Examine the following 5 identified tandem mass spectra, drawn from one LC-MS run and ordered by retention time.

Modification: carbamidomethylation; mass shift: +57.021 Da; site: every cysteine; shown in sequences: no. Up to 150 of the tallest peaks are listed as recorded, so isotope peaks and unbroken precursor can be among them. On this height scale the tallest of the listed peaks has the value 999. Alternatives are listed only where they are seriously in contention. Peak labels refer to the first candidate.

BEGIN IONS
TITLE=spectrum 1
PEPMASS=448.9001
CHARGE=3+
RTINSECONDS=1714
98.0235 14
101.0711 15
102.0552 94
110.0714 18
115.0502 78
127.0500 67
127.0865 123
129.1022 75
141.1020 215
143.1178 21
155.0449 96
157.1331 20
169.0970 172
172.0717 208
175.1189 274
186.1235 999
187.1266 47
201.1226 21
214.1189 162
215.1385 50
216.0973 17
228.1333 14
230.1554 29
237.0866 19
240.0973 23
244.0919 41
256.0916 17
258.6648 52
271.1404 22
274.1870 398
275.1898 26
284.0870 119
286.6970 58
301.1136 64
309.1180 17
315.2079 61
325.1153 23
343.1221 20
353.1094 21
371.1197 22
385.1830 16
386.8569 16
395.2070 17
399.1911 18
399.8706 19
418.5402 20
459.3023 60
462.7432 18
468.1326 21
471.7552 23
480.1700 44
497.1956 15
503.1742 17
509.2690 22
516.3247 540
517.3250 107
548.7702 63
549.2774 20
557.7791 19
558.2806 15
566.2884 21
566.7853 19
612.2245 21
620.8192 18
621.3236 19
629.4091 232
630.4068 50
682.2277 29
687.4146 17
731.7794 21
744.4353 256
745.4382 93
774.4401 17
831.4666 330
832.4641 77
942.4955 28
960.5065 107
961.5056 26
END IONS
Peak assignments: [(175.1189, "y1"), (274.1870, "y2"), (516.3247, "y3"), (258.6648, "y3++"), (629.4091, "y4"), (315.2079, "y4++"), (744.4353, "y5"), (831.4666, "y6"), (960.5065, "y7"), (566.2884, "y9++"), (214.1189, "b2"), (271.1404, "b3"), (385.1830, "b4"), (942.4955, "y7-H2O"), (471.7552, "y7-H2O++"), (557.7791, "y9-NH3++"), (497.1956, "b5-NH3"), (186.1235, "a2"), (172.0717, "internal GN"), (216.0973, "internal NE-CO"), (244.0919, "internal NE"), (301.1136, "internal GNE"), (102.0552, "E immonium"), (187.1266, "a2 M+1"), (275.1898, "y2 M+1"), (517.3250, "y3 M+1"), (558.2806, "y9-NH3++ M+1"), (566.7853, "y9++ M+1"), (630.4068, "y4 M+1"), (745.4382, "y5 M+1"), (832.4641, "y6 M+1"), (961.5056, "y7 M+1")]
Best candidate: NVGNESDIK[GG]VR
Estimated confidence: confident
Alternatives: nothing close
PTMs: a diglycine remnant of ubiquitin on K9
Formula: C54H93N19O21
Error: -0.6 ppm
Backbone bonds with an ion: 9 of 10
Source protein: 2-5A-dependent ribonuclease (Rnasel, Q05921)
Position in protein: 596-606
Species: Mus musculus

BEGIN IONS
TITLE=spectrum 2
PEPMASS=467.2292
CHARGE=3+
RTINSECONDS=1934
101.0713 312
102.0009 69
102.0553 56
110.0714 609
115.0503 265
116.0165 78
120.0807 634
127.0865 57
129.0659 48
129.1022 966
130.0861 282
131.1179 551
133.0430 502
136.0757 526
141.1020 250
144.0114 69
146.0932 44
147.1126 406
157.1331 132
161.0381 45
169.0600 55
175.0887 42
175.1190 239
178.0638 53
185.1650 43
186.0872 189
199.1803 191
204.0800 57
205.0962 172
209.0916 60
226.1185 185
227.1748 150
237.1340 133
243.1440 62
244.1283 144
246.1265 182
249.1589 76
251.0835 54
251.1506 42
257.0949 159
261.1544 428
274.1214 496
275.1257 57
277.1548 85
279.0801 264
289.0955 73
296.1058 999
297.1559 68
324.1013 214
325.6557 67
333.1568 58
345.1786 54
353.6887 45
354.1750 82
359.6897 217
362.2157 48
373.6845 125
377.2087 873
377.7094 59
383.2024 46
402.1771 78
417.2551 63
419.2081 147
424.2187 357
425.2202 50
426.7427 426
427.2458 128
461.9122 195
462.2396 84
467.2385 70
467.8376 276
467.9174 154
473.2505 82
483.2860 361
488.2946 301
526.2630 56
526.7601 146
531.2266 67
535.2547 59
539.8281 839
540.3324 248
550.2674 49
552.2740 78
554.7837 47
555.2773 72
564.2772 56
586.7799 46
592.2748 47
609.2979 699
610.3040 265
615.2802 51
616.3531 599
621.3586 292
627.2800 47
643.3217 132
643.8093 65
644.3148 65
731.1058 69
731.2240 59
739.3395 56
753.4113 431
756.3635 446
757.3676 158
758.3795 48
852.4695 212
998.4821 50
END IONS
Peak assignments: [(147.1126, "y1"), (261.1544, "y2"), (424.2187, "y3"), (552.2740, "y4"), (609.2979, "y5"), (756.3635, "y6"), (998.4821, "y7"), (643.8093, "y9++"), (274.1214, "b2"), (402.1771, "b3"), (644.3148, "b4"), (627.2800, "b9++"), (129.1022, "y1-H2O"), (130.0861, "y1-NH3"), (243.1440, "y2-H2O"), (244.1283, "y2-NH3"), (535.2547, "y4-NH3"), (592.2748, "y5-NH3"), (739.3395, "y6-NH3"), (555.2773, "y8-NH3++"), (246.1265, "a2"), (333.1568, "internal FGQ"), (101.0713, "Q immonium"), (120.0807, "F immonium"), (133.0430, "C(cam) immonium"), (136.0757, "Y immonium"), (275.1257, "b2 M+1"), (425.2202, "y3 M+1"), (610.3040, "y5 M+1"), (757.3676, "y6 M+1")]
Best candidate: LCQK[GG]FGQYNK
Estimated confidence: confident
Alternatives: nothing close
PTMs: a diglycine remnant of ubiquitin on K4
Formula: C61H94N18O18S
Error: -4.0 ppm
Backbone bonds with an ion: 9 of 9
Source protein: Protein transport protein Sec23B (Sec23b, Q9D662)
Position in protein: 555-564
Species: Mus musculus

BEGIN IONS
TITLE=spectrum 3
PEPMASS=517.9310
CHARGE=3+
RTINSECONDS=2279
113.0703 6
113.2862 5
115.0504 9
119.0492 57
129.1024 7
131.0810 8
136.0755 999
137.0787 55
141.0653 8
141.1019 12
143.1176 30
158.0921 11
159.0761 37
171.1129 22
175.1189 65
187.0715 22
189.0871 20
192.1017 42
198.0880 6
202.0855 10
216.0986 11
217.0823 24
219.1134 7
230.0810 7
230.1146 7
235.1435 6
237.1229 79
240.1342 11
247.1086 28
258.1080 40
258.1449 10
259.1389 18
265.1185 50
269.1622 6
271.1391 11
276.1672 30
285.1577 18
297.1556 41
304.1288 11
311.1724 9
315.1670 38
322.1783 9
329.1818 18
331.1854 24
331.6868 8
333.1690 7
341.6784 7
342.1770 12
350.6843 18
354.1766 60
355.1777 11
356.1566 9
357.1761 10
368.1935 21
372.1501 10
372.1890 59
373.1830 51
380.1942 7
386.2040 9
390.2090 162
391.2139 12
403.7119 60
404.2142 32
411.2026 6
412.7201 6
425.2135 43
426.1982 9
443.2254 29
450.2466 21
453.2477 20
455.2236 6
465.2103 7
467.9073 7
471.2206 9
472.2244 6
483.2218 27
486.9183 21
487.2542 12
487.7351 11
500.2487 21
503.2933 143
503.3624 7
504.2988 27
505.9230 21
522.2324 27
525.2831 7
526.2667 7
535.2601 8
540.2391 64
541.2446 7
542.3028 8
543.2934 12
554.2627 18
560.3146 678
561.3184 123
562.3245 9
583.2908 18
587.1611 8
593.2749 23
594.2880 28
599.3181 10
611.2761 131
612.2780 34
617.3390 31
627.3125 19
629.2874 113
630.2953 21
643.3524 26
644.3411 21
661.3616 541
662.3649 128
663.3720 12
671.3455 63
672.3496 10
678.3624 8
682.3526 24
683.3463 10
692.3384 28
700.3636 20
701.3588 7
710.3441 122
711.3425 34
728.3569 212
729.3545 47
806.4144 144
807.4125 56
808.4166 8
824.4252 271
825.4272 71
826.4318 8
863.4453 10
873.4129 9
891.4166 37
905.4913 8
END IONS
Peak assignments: [(175.1189, "y1"), (276.1672, "y2"), (390.2090, "y3"), (503.2933, "y4"), (560.3146, "y5"), (661.3616, "y6"), (331.1854, "y6++"), (824.4252, "y7"), (412.7201, "y7++"), (372.1890, "b2"), (443.2254, "b3"), (629.2874, "b5"), (728.3569, "b6"), (891.4166, "b7"), (158.0921, "y1-NH3"), (259.1389, "y2-NH3"), (373.1830, "y3-NH3"), (542.3028, "y5-H2O"), (543.2934, "y5-NH3"), (643.3524, "y6-H2O"), (644.3411, "y6-NH3"), (322.1783, "y6-H2O++"), (806.4144, "y7-H2O"), (403.7119, "y7-H2O++"), (905.4913, "y8-H2O"), (453.2477, "y8-H2O++"), (354.1766, "b2-H2O"), (425.2135, "b3-H2O"), (426.1982, "b3-NH3"), (540.2391, "b4-H2O"), (611.2761, "b5-H2O"), (710.3441, "b6-H2O"), (873.4129, "b7-H2O"), (487.7351, "b8-H2O++"), (700.3636, "a6"), (131.0810, "internal TG-CO"), (141.0653, "internal TG-H2O"), (143.1176, "internal AV-CO"), (159.0761, "internal TG"), (171.1129, "internal AV"), (187.0715, "internal AD"), (198.0880, "internal NT-H2O"), (216.0986, "internal NT"), (237.1229, "internal YT-CO"), (247.1086, "internal YT-H2O"), (258.1080, "internal ADA"), (265.1185, "internal YT"), (285.1577, "internal GLN"), (311.1724, "internal LNT-H2O"), (329.1818, "internal LNT"), (357.1761, "internal ADAV"), (386.2040, "internal TGLN"), (500.2487, "internal K[GG]ADA"), (136.0755, "Y immonium"), (137.0787, "Y immonium M+1"), (331.6868, "y6++ M+1"), (355.1777, "b2-H2O M+1"), (391.2139, "y3 M+1"), (404.2142, "y7-H2O++ M+1"), (504.2988, "y4 M+1"), (541.2446, "b4-H2O M+1"), (561.3184, "y5 M+1"), (562.3245, "y5 M+2"), (612.2780, "b5-H2O M+1"), (630.2953, "b5 M+1"), (662.3649, "y6 M+1"), (663.3720, "y6 M+2"), (711.3425, "b6-H2O M+1"), (729.3545, "b6 M+1"), (807.4125, "y7-H2O M+1"), (808.4166, "y7-H2O M+2"), (825.4272, "y7 M+1"), (826.4318, "y7 M+2")]
Best candidate: EK[GG]ADAVYTGLNTR
Estimated confidence: confident
Alternatives: nothing close
PTMs: a diglycine remnant of ubiquitin on K2
Formula: C65H106N20O24
Error: +1.5 ppm
Backbone bonds with an ion: 10 of 12
Source protein: High affinity immunoglobulin epsilon receptor subunit gamma (Fcer1g, P20491)
Position in protein: 59-71
Species: Mus musculus

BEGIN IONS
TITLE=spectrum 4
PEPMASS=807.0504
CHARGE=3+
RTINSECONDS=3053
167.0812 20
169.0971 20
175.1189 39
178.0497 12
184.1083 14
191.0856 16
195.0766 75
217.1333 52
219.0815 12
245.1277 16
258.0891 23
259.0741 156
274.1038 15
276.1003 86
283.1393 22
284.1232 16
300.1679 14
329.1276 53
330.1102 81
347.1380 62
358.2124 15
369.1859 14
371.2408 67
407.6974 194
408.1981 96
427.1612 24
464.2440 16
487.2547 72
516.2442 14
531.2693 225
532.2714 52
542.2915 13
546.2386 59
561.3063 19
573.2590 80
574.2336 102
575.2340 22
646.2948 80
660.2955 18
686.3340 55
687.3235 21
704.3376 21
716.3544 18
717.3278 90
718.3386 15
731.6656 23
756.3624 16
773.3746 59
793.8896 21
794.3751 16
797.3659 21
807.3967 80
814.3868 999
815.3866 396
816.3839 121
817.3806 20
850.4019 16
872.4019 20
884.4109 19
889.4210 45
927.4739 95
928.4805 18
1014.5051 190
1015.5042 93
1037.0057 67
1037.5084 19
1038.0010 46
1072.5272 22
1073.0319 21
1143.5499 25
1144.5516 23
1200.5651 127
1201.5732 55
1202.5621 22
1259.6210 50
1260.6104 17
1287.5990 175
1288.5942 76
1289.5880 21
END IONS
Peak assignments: [(175.1189, "y1"), (371.2408, "y3"), (531.2693, "y4"), (646.2948, "y5"), (717.3278, "y6"), (814.3868, "y7"), (407.6974, "y7++"), (927.4739, "y8"), (464.2440, "y8++"), (1014.5051, "y9"), (1143.5499, "y10"), (1200.5651, "y11"), (1287.5990, "y12"), (793.8896, "y14++"), (1037.0057, "y18++"), (1072.5272, "y19++"), (276.1003, "b2"), (347.1380, "b3"), (704.3376, "b6"), (797.3659, "y7-NH3"), (756.3624, "y13-H2O++"), (258.0891, "b2-H2O"), (259.0741, "b2-NH3"), (283.1393, "b3-CH4SO"), (329.1276, "b3-H2O"), (330.1102, "b3-NH3"), (427.1612, "b4-NH3"), (574.2336, "b5-NH3"), (686.3340, "b6-H2O"), (687.3235, "b6-NH3"), (872.4019, "b8-H2O"), (1202.5621, "b10-NH3"), (794.3751, "b14-H2O++"), (169.0971, "internal AP"), (191.0856, "internal M[Oxidation]A-CO"), (217.1333, "internal PF-CO"), (219.0815, "internal M[Oxidation]A"), (245.1277, "internal PF"), (274.1038, "internal SGE"), (284.1232, "internal PAD"), (300.1679, "internal GK[GG]"), (358.2124, "internal PFL"), (487.2547, "internal PFLE"), (516.2442, "internal EGK[GG]S"), (542.2915, "internal LEGK[GG]"), (408.1981, "y7++ M+1"), (532.2714, "y4 M+1"), (575.2340, "b5-NH3 M+1"), (815.3866, "y7 M+1"), (816.3839, "y7 M+2"), (817.3806, "y7 M+3"), (928.4805, "y8 M+1"), (1015.5042, "y9 M+1"), (1037.5084, "y18++ M+1"), (1038.0010, "y18++ M+2"), (1073.0319, "y19++ M+1"), (1144.5516, "y10 M+1"), (1201.5732, "y11 M+1"), (1288.5942, "y12 M+1"), (1289.5880, "y12 M+2")]
Best candidate: QM[Oxidation]APFLEGK[GG]SGESLPADCPVR
Estimated confidence: confident
Alternatives: nothing close
PTMs: oxidation on M2 and a diglycine remnant of ubiquitin on K9
Formula: C102H163N29O35S2
Error: -0.6 ppm
Backbone bonds with an ion: 15 of 20
Source protein: E3 ubiquitin-protein ligase RNF213 (Rnf213, E9Q555)
Position in protein: 569-589
Species: Mus musculus

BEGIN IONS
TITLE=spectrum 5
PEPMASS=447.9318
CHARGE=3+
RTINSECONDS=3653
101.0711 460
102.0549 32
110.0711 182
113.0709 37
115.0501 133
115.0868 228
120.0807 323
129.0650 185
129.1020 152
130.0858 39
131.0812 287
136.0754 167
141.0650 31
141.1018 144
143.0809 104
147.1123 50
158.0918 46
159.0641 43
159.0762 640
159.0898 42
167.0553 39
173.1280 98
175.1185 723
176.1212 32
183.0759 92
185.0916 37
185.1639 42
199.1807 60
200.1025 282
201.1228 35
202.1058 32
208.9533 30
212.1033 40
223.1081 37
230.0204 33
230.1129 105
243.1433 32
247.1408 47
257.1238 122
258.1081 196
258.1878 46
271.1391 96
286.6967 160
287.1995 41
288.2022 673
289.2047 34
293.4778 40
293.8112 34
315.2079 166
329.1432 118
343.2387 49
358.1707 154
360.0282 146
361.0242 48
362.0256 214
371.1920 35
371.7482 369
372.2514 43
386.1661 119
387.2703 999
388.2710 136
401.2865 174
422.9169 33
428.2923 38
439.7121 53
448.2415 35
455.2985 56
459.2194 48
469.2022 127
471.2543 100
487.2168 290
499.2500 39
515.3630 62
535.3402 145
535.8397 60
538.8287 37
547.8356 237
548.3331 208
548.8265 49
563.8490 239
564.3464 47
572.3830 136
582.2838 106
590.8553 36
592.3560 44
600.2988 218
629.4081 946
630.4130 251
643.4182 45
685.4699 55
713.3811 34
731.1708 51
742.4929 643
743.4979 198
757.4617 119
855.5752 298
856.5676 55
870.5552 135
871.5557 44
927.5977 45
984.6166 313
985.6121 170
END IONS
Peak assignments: [(175.1185, "y1"), (288.2022, "y2"), (387.2703, "y3"), (629.4081, "y4"), (315.2079, "y4++"), (742.4929, "y5"), (371.7482, "y5++"), (855.5752, "y6"), (428.2923, "y6++"), (984.6166, "y7"), (592.3560, "y9++"), (159.0762, "b2"), (230.1129, "b3"), (358.1707, "b4"), (487.2168, "b5"), (600.2988, "b6"), (713.3811, "b7"), (158.0918, "y1-NH3"), (547.8356, "y8-H2O++"), (141.0650, "b2-H2O"), (212.1033, "b3-H2O"), (469.2022, "b5-H2O"), (582.2838, "b6-H2O"), (131.0812, "a2"), (459.2194, "a5"), (129.0650, "internal GA"), (200.1025, "internal AQ"), (257.1238, "internal GAQ"), (258.1081, "internal QE"), (329.1432, "internal AQE"), (371.1920, "internal QEL"), (386.1661, "internal GAQE"), (455.2985, "internal LK[GG]V"), (101.0711, "Q immonium"), (102.0549, "E immonium"), (176.1212, "y1 M+1"), (289.2047, "y2 M+1"), (372.2514, "y5++ M+1"), (388.2710, "y3 M+1"), (548.3331, "y8-H2O++ M+1"), (630.4130, "y4 M+1"), (743.4979, "y5 M+1"), (985.6121, "y7 M+1")]
Best candidate: TGAQELLK[GG]VLR
Estimated confidence: confident
Alternatives: nothing close
PTMs: a diglycine remnant of ubiquitin on K8
Formula: C58H104N18O18
Error: -3.0 ppm
Backbone bonds with an ion: 9 of 10
Source protein: Gelsolin (Gsn, P13020)
Position in protein: 614-624
Species: Mus musculus

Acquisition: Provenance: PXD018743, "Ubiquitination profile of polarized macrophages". The sample is from Mus musculus. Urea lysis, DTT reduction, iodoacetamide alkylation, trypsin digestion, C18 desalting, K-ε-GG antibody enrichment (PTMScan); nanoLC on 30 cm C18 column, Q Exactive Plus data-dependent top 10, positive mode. Sample conditions: material: macrophages; treatment: vehicle (PBS); extract: K-ε-GG ubiquitin remnant peptide enrichment. Cleavage enzyme: trypsin. The technique used to fragment the peptides was HCD.